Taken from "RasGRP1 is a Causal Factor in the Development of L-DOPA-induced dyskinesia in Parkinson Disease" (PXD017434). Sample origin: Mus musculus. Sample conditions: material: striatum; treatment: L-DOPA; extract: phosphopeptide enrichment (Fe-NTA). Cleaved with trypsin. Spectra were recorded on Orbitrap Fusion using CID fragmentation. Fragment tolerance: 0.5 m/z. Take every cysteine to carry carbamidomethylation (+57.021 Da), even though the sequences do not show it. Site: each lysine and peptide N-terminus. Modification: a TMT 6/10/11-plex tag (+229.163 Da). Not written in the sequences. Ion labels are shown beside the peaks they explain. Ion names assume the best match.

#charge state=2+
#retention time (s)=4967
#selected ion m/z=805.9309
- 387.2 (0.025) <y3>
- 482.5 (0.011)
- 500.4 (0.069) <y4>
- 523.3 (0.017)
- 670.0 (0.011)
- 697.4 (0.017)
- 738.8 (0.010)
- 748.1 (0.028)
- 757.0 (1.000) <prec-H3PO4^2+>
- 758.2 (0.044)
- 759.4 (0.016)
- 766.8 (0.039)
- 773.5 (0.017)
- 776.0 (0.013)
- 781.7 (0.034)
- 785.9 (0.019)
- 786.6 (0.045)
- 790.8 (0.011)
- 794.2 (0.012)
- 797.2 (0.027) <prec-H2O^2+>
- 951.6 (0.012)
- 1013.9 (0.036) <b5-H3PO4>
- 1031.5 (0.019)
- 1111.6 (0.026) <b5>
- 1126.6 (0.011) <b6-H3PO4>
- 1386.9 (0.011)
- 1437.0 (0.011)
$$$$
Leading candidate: EKS[Phospho]LDLPDR
ID confidence: high
Modified residues: phosphorylation on S3 | Calculated mass: 1609.8482 Da | Backbone bonds with an ion: 2 of 8 | Protein: Disks large-associated protein 2 (Dlgap2, Q8BJ42) | Protein positions: 1010-1018 | Organism: Mus musculus | Neutral mass: 1609.847 Da | Residues whose order the peaks leave open: E1-D5, P7-R9